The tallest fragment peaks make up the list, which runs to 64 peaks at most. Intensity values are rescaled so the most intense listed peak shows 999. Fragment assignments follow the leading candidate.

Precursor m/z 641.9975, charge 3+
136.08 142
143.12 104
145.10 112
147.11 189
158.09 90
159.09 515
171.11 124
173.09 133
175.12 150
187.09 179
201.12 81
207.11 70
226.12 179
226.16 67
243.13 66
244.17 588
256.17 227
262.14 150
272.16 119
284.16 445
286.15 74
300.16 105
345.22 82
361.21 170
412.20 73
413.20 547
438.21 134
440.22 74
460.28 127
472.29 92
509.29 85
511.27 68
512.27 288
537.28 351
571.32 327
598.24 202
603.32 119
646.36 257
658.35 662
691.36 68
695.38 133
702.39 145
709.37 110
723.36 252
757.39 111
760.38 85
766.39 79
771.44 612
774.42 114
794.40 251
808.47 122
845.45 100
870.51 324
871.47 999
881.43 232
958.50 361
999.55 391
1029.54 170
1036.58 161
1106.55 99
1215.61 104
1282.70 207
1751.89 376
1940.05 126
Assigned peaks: y7 871.47, Imm-W 159.09, y15 1751.89, y8 958.50, internal-PPGWV 537.28, y5 646.36, internal-PPGWVW 723.36, y1 147.11, y9 1029.54, y3 361.21, y2 262.14, internal-PPGW 438.21, b2 173.09, y4 460.28, y6 774.42, a2 145.10, y6-NH3 757.39, b7 709.37, y10 1215.61, internal-PQW 412.20, internal-PQWV 511.27, b7-H2O 691.36
Top hit: ATPPGWVWASPQWVVDK
Probability: 0.99
Alternative assignments: none in contention
Mods: none
Monoisotopic mass: 1922.9679 Da
Error: +1.4 ppm
Matched intensity: 37%
Bonds covered: 11 of 16
Observed mass: 1922.971 Da

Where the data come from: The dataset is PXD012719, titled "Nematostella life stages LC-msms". The sample is from Nematostella vectensis. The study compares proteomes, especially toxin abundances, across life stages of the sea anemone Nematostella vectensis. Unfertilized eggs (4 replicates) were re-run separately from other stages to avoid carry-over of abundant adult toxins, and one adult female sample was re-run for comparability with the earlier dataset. Protease: trypsin. For these measurements the instrument was Q Exactive. The software merged each recognised isotope cluster into one peak at charge 1.